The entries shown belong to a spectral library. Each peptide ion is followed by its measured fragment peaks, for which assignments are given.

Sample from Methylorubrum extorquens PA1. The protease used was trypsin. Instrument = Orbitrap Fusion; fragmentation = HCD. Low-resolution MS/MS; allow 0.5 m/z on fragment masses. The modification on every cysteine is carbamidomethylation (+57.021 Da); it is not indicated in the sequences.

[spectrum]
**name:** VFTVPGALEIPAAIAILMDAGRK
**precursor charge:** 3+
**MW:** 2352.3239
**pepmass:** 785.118
       mz intensity Annotation
=============================
   120.32        85 immonium F
   155.08        58
   173.20        44
   187.19        66
   215.14       106
   219.11       169        a2
   226.06       124
   229.04        49
   247.17       249        b2
   311.22        69
   330.09       600    b3-H2O
   331.20       150
   339.15       109     y6 2+
   344.19        50
   348.11       364        b3
   349.18        53
   369.10        46
   396.40       112
   397.35        59
   401.20       151
   402.22        44
   415.19        90
   422.29       125
   429.25       208    b4-H2O
   431.26        67        y4
   450.28        71
   451.31        59
   468.26       267
   469.27        56
   483.91        65
   527.96        54
   553.27        54
   567.39        62
   581.43       263
   582.48        90
   636.60       421    y19 3+
   637.44        56
   664.12       163    y13 2+
   668.41        70
   669.86        47
   677.42        53        y6
   678.47        52
   694.54        45
   698.48        48
   720.65       100    y14 2+
   764.62        46
   779.29        63  p-H2O 3+
   781.22        56
   782.62        45    b16 2+
   790.62        69        y7
   791.53       441
   792.57       109
   841.90       111    y16 2+
   890.61       135
   905.95        99    y18 2+
   954.04       334    y19 2+
   954.67       999
   955.46        83
   974.61        53        y9
   989.68        58
  1004.36        69
  1326.86       422       y13
  1327.85       397   y13 13C
  1328.82       166
Reliability: high